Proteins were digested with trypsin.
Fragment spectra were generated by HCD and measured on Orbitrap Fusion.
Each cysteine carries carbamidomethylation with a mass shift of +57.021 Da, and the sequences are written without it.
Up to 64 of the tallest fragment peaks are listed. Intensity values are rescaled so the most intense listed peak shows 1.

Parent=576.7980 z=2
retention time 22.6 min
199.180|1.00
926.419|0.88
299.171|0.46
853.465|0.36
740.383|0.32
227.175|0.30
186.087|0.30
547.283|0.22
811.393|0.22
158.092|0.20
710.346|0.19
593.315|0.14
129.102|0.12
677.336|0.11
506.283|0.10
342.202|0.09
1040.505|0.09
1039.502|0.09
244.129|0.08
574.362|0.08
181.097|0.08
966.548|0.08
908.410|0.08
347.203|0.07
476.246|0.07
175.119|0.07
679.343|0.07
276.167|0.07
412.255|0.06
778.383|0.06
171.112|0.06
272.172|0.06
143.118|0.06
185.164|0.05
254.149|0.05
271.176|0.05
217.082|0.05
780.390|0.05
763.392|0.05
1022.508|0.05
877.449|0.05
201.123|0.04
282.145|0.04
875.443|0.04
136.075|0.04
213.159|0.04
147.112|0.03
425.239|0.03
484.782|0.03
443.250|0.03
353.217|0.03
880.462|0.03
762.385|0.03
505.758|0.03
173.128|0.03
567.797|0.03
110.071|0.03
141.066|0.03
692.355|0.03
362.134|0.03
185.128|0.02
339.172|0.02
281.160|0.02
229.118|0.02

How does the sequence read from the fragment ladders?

A neutral mass of 1151.581 Da follows from the precursor at m/z 576.7980 with charge 2+.

y series (read from the C-terminus; start 19.018, water plus a proton):
y1 175.119: +156.101 = R
y2 276.167: +101.048 = T
y3 347.203: +71.036 = A
y4 476.246: +129.043 = E
y5 547.283: +71.037 = A
y6 710.346: +163.063 = Y
y7 811.393: +101.047 = T
y8 926.419: +115.026 = D
y9 1039.502: +113.083 = L/I
Intact peptide (MH+) less the final y ion: 113.09 = L/I

The b ions, taken from the N-terminus, build up from a proton (1.007):
b2 227.175: +226.168 = maybe L/I + L/I
b3 342.202: +115.027 = D
b4 443.250: +101.048 = T

The assignment is IIDTYAEATR, and calculation gives its mass as 1151.582 Da. The mass differences alone cannot distinguish L from I.

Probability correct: 0.99
Assignments: 136.08: immonium Y, 158.09: y1-NH3, 175.12: y1, 199.18: a2, 201.12: int. ID-CO, 217.08: int. DT, 227.18: b2, 229.12: int. ID, 276.17: y2, 342.20: b3, 347.20: y3, 425.24: b4-H2O, 443.25: b4, 476.25: y4, 547.28: y5, 567.80: precursor-H2O(2+), 710.35: y6, 811.39: y7, 908.41: y8-H2O, 926.42: y8, 1039.50: y9, 1040.51: y9 M+1